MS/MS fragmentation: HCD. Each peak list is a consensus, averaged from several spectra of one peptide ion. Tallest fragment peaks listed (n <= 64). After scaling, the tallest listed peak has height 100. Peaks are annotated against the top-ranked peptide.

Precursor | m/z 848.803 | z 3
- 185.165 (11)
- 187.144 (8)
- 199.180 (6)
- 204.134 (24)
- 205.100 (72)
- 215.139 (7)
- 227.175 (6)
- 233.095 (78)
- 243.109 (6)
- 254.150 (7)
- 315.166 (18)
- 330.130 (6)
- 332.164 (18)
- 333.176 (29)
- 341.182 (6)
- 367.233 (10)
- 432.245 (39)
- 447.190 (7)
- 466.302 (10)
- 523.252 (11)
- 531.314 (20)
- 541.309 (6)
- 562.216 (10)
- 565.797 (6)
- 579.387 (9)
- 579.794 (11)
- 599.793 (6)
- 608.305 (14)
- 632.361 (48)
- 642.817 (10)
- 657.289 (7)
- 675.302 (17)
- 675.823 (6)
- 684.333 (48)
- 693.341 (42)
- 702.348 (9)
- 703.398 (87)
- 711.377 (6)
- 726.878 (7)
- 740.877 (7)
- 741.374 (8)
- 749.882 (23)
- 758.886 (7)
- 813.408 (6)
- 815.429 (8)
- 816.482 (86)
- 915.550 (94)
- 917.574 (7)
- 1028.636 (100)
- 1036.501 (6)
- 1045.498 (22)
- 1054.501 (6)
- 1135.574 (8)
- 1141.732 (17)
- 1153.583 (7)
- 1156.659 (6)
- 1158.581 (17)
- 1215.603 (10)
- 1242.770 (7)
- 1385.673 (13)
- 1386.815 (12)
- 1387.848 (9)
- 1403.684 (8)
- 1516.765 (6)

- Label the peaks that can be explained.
  y2 (204.134) | y3 (333.176) | y4 (432.245) | y5 (531.314) | y6 (632.361) | y7 (703.398) | y8 (816.482) | y9 (915.550) | y10 (1028.636) | y12 (1242.770) | y14 (1386.815) | y22++ (1156.659) | b2 (233.095) | b3 (332.164) | b4 (447.190) | b5 (562.216) | b6 (675.302) | b9 (1045.498) | b9++ (523.252) | b10 (1158.581) | b10++ (579.794) | b11 (1215.603) | b11++ (608.305) | b13 (1403.684) | b13++ (702.348) | b14 (1516.765) | b14++ (758.886) | b15++ (815.429) | y3-H2O (315.166) | b6-H2O (657.289) | b11-NH3++ (599.793) | b12-H2O++ (642.817) | b13-H2O (1385.673) | b13-H2O++ (693.341) | b14-H2O++ (749.882) | a2 (205.100) | int TI-CO (187.144) | int II-CO (199.180) | int TI (215.139) | int II (227.175) | int NQ (243.109) | int VDD (330.130)

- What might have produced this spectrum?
  1) TMVDDLKNQLGSTIIVLATVVEGK (confidence 0.99)

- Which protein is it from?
  Alanine--tRNA ligase (alaS, P00957), residues 788 to 811.